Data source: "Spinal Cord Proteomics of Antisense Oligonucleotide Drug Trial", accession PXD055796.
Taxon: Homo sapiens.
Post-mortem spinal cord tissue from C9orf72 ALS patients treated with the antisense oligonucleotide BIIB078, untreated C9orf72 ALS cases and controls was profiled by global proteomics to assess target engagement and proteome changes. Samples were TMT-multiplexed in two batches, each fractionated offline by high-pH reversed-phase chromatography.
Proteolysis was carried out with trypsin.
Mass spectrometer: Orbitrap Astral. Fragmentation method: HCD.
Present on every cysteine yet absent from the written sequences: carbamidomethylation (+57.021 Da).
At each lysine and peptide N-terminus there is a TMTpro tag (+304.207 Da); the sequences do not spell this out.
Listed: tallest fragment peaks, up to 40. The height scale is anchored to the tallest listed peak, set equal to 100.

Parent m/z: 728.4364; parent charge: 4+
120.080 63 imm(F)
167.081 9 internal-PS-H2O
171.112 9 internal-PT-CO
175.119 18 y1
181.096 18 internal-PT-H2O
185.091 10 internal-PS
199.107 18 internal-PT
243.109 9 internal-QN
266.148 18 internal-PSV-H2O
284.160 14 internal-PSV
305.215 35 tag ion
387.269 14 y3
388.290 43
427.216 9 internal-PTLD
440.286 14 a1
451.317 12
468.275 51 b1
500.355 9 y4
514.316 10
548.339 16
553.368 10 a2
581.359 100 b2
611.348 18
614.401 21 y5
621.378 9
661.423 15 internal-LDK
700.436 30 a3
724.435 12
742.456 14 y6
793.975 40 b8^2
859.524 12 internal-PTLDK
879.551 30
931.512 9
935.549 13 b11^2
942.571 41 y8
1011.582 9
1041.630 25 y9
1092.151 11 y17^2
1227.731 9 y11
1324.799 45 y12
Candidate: YIFPTLDKPSVVSLQNLIVR (confidence 99%)
Mods: only the fixed ones
Formula: C124[13C]14H226N28[15N]4O35
Theoretical neutral mass: 2909.7239 Da
Mass error: -2.6 ppm
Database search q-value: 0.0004
From protein: Rho guanine nucleotide exchange factor 2 (ARHGEF2, Q92974)
Residues the ladder does not order: P4-K8, S10-V11, S13-L14, I18-V19